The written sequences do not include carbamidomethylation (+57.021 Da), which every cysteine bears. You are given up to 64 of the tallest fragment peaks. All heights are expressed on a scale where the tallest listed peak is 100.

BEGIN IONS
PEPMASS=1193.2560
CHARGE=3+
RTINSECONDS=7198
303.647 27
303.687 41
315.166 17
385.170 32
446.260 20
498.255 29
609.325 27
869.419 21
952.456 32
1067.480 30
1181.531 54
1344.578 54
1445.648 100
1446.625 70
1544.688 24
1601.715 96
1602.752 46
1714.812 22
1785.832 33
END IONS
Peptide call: IPTADLEENKPGIADEVALGVTYNDIDDYLEGK (prob. 90%)
PTMs: none
Elemental formula: C157H245N37O58
Theoretical neutral mass: 3576.7359 Da
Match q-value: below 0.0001
Order not shown by the fragments: I1-D5, L6-E8, N9-V17, I26-D28, L30-K33
Assignments: y(12) at 1445.65 | y(14) at 1601.72 | y(11) at 1344.58 | y(10) at 1181.53 | y(16) at 1785.83 | int. PTAD at 385.17 | y(8) at 952.46 | y(9) at 1067.48 | b(5) at 498.26 | y(5) at 609.33 | y(13) at 1544.69 | y(15) at 1714.81 | b(8) at 869.42 | y(4) at 446.26 | y(3)-H2O at 315.17

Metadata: The biological source of the sample is Streptococcus mutans serotype C. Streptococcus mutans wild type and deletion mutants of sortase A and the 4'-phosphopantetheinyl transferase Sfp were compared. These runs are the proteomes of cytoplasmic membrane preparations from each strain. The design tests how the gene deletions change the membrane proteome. Sample conditions: material: cytoplasmic membrane; medium: Terleckyj defined medium; genotype: wild type. The digestion used trypsin. Instrument used: Q Exactive HF.